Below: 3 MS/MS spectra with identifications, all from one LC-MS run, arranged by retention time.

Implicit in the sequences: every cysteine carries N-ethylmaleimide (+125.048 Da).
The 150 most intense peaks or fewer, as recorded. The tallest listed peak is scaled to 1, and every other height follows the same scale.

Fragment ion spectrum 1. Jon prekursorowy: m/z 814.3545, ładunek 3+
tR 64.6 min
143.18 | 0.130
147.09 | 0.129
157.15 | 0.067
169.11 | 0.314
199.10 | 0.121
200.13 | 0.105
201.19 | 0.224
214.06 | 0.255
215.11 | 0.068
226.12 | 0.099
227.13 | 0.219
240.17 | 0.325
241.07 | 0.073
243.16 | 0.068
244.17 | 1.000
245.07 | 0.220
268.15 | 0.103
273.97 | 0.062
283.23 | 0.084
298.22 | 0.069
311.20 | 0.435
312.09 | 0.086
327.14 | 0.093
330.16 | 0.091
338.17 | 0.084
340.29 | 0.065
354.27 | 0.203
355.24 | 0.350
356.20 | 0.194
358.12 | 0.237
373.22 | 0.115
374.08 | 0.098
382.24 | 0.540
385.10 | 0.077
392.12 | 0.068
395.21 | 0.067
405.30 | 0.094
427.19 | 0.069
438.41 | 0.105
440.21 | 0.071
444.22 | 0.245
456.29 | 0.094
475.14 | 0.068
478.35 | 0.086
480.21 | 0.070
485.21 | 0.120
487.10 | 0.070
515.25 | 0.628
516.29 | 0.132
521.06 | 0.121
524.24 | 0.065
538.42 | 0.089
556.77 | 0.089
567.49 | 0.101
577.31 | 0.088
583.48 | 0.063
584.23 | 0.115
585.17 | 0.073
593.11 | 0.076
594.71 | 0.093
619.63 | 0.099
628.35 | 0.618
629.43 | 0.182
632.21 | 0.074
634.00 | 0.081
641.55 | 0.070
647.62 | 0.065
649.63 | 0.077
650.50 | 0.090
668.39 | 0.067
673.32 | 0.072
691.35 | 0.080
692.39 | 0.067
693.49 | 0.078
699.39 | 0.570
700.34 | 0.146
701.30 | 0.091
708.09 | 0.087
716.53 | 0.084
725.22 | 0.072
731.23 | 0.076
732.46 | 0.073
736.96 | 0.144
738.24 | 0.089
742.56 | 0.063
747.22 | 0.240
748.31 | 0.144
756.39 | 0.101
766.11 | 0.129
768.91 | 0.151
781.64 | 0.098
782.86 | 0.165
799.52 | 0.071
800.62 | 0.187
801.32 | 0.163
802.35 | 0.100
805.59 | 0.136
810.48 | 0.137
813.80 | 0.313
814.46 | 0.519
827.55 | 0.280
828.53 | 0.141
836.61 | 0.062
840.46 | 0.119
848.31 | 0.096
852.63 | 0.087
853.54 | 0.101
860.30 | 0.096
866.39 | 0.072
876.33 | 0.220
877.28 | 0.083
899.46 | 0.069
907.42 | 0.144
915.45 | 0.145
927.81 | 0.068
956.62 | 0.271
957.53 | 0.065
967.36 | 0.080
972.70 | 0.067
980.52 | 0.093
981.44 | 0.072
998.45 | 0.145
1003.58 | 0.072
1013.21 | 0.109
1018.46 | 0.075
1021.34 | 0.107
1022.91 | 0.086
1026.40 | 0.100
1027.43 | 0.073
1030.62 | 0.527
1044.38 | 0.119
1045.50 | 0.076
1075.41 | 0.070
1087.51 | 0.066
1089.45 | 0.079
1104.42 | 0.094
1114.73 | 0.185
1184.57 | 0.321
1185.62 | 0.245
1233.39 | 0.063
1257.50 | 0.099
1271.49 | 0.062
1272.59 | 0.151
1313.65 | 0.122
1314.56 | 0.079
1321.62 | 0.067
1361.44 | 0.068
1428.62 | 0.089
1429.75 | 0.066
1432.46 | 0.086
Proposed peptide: AAAPAPEEEM(ox)DECEQALAAEPK
Confidence: 99%
Theoretical neutral mass: 2440.0410 Da
Matched intensity: 42%
Ion assignments:
- y2, 244.17
- y5, 515.25
- y6, 628.35
- y7, 699.39
- b5, 382.24
- y17++, 1030.62
- b4, 311.20
- y3-H2O, 355.24
- b6++, 240.17
- y10, 1184.57
- y8, 827.55
- y9, 956.62
- b3, 214.06
- y4, 444.22
- y2-NH3, 227.13
- a5, 354.27
- y19++, 1114.73
- y7 M+1, 700.34
- b16++, 907.42
- y8 M+1, 828.53
- y8-NH3, 810.48
- y5 M+1, 516.29
- b2, 143.18
- y1, 147.09
- y11, 1313.65
- y3, 373.22
- b12, 1257.50
- y2-H2O, 226.12
- y12, 1428.62
- a4, 283.23
- y11 M+1, 1314.56
- b9, 866.39
- y4-NH3, 427.19
- y12 M+1, 1429.75
- y9 M+1, 957.53

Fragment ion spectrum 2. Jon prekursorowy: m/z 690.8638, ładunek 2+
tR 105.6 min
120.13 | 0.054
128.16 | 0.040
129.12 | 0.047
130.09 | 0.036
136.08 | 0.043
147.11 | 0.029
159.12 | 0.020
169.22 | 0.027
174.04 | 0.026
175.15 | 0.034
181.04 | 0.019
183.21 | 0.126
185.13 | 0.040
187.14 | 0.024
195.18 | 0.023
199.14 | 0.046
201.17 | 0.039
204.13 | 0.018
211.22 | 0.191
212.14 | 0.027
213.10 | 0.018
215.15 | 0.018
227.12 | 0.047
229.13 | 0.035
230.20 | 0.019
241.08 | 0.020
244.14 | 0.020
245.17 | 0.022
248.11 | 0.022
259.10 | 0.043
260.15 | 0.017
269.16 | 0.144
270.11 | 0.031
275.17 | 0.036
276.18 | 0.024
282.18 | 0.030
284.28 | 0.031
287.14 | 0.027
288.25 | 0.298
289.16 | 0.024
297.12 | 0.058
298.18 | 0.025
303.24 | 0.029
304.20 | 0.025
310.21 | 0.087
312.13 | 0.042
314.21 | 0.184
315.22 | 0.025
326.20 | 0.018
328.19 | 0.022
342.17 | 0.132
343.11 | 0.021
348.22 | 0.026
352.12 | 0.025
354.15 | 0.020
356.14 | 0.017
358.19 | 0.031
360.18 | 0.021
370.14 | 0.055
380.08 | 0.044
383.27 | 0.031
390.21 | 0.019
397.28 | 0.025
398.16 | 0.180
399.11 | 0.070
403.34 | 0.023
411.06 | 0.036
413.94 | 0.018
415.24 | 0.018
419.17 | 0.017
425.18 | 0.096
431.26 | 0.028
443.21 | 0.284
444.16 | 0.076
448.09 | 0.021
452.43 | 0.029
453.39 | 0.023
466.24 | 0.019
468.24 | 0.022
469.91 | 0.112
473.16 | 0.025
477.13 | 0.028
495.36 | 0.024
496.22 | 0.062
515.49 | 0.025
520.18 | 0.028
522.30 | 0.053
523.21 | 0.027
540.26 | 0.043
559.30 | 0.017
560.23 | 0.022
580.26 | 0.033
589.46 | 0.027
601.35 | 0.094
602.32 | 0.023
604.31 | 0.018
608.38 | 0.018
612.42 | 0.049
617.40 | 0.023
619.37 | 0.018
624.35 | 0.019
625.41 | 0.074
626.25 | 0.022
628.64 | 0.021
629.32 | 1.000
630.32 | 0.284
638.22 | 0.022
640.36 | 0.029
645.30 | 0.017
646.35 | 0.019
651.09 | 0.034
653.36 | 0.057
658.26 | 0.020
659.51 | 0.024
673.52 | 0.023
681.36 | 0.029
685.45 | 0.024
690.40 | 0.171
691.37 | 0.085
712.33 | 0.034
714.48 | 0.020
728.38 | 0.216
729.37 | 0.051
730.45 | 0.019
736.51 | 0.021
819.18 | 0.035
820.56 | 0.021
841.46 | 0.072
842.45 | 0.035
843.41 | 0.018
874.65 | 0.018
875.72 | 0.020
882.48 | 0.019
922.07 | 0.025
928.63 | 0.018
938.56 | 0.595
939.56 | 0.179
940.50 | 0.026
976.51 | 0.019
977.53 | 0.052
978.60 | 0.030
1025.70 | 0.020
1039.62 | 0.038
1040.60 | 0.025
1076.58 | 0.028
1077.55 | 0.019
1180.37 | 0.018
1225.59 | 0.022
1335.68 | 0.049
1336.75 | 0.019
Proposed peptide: CLTPLVPEDLR
Confidence: 99%
Theoretical neutral mass: 1379.7119 Da
Matched intensity: 47%
Ion assignments:
- y5, 629.32
- y8, 938.56
- y2, 288.25
- y5 M+1, 630.32
- b3, 443.21
- y6, 728.38
- a2, 314.21
- y8 M+1, 939.56
- b2, 342.17
- y8++, 469.91
- b3-H2O, 425.18
- b3 M+1, 444.16
- y7, 841.46
- b5, 653.36
- b4-H2O, 522.30
- y6 M+1, 729.37
- b4, 540.26
- a1, 201.17
- y9, 1039.62
- y7 M+1, 842.45
- y1, 175.15
- y9 M+1, 1040.60
- y3, 403.34

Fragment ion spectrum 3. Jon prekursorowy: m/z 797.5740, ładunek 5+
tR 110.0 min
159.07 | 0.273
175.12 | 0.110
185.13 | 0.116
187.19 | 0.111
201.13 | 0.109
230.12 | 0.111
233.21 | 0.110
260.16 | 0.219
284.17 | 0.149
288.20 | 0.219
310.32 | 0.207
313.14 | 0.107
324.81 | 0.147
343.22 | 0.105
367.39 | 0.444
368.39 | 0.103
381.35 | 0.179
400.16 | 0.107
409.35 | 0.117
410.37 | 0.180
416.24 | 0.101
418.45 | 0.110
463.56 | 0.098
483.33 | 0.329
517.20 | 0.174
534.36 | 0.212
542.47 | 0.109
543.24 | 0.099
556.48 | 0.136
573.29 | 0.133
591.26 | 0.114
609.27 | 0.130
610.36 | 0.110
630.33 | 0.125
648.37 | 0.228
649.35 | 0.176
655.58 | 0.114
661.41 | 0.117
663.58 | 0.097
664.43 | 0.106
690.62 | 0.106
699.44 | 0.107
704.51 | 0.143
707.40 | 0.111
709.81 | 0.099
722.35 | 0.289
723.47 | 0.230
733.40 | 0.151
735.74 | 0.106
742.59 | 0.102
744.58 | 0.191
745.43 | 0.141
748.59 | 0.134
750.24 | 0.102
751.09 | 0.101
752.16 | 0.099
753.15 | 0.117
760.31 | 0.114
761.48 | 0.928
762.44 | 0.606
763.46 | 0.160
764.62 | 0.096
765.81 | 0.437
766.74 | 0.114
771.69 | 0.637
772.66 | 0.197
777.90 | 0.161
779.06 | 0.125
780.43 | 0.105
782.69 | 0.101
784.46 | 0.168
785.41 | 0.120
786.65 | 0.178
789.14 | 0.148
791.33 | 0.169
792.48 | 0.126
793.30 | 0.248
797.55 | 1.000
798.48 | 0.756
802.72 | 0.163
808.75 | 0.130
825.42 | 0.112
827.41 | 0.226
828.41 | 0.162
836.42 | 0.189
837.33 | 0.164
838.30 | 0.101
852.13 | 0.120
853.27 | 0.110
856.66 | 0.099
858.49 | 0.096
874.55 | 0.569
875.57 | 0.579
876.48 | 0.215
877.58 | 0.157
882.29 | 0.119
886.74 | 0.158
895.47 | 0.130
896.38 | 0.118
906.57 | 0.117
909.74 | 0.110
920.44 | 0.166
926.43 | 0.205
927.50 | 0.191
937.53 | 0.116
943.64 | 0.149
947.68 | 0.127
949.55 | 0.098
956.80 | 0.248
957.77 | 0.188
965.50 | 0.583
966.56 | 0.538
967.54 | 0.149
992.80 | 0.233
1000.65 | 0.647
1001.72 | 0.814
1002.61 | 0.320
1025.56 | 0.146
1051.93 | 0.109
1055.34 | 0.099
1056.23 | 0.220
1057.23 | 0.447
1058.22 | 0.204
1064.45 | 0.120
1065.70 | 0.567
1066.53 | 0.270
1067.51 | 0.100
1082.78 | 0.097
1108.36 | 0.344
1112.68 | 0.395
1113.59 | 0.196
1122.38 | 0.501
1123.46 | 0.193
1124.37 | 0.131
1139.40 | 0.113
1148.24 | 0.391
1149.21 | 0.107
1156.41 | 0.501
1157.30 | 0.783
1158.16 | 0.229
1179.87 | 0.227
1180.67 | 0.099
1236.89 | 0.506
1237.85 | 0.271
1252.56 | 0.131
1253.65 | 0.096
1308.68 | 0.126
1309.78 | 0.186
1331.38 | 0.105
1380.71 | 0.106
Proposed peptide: AQAHAENNEFITWNDIQACVDHVNLVVQEEHER
Confidence: 99%
Theoretical neutral mass: 3982.8293 Da
Matched intensity: 18%
Protein: Ras GTPase-activating-like protein IQGAP1 (IQGAP1, P46940)
Protein's organism: Homo sapiens
Ion assignments:
- y16++, 1001.72
- b9, 965.50
- y17++, 1065.70
- y20++, 1236.89
- y18++, 1122.38
- b10, 1112.68
- b9++, 483.33
- b7, 722.35
- imm(W), 159.07
- y19++, 1179.87
- y6, 827.41
- y7, 926.43
- b10 M+1, 1113.59
- b8, 836.42
- y8, 1025.56
- y10, 1252.56
- y1, 175.12
- y5, 699.44
- y10 M+1, 1253.65

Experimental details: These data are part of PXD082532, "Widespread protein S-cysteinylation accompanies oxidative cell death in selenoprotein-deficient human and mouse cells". Species listed for the study: Homo sapiens and Mus musculus. The study asks whether disrupting selenocysteine metabolism upstream of GPX4 drives oxidative cell death, measuring protein S-cysteinylation. PSTK-knockout human HT-1080 cells and Txnrd1-knockout mouse Pfa1 cells were treated with or without buthionine sulfoximine to deplete glutathione, in the presence of liproxstatin-1, and cysteinylated, NEM-capped and unmodified cysteines were quantified in the same run. Experimental condition: extract: in-gel tryptic digest. Digestion protease: trypsin. MS instrument: Orbitrap Fusion Lumos | fragmentation: HCD. Fragment masses are of low resolution, good to about 0.5 m/z.